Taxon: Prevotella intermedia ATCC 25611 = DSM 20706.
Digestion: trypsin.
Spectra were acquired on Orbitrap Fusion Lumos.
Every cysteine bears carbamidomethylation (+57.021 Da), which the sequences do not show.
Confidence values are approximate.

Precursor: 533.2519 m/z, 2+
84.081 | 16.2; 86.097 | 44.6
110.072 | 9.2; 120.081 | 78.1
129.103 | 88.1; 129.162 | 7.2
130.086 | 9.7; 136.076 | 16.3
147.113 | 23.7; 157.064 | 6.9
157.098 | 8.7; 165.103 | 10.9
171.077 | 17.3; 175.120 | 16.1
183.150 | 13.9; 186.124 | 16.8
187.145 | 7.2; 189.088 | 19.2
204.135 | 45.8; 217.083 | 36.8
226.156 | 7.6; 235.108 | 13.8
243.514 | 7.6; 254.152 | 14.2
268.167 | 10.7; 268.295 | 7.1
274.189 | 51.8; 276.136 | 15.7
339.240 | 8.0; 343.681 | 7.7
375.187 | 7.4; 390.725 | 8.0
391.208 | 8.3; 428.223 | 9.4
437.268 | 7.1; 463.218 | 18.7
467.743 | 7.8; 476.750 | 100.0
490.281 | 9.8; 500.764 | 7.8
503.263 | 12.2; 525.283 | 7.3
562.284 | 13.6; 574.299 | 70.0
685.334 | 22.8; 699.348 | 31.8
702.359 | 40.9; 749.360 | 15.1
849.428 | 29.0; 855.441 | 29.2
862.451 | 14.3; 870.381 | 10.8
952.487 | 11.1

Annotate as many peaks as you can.
y1 = 175.120, y2 = 274.189, y4 = 503.263, y5 = 574.299, y6 = 702.359, y7 = 849.428, b2 = 217.083, y6-NH3 = 685.334, a2 = 189.088, immonium F = 120.081

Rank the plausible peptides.
TDFQANDVR - very strong
Probably mixed in: LPGVHVGSDGK [z=2] - y1 = 147.113, y2 = 204.135, b3 = 268.167, y5 = 463.218, y6 = 562.284, y7 = 699.348, y9 = 855.441, b9 = 862.451, y10 = 952.487